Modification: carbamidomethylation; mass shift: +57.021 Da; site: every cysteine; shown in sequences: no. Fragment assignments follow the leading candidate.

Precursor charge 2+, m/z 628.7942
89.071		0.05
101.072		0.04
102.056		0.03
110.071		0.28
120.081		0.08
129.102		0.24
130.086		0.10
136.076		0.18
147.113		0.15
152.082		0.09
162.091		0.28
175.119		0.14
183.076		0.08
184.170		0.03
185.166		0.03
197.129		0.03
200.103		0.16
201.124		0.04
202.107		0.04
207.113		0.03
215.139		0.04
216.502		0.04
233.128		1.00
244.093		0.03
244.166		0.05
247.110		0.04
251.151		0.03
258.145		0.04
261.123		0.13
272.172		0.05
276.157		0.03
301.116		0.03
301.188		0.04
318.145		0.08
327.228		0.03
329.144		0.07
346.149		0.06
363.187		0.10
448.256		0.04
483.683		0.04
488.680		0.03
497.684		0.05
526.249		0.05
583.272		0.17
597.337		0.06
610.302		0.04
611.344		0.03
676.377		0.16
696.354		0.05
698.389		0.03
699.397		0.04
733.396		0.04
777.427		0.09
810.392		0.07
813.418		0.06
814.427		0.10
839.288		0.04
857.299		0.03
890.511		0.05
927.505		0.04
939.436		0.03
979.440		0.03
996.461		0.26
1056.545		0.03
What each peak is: y1 147.113, y2 276.157, y3 363.187, y4 526.249, y5 583.272, y6 696.354, y7 810.392, y8 939.436, y9 996.461, b2 261.123, b3 318.145, y1-H2O 129.102, y1-NH3 130.086, y2-H2O 258.145, y9-NH3 979.440, a2 233.128, int EN 244.093, int GEN 301.116, immonium E 102.056, immonium Y 136.076
Leading candidate: [Delta:H(2)C(2)]-AYGENIGYSEK
Posterior probability: 75%
Observed mass: 1255.574 Da

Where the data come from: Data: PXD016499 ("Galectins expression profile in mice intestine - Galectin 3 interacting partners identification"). In terms of species, the sample is from Mus musculus. The sample: strain: C57BL/6; material: jejunum enterocytes. The proteins were cleaved with trypsin. The peptide ions were fragmented by HCD.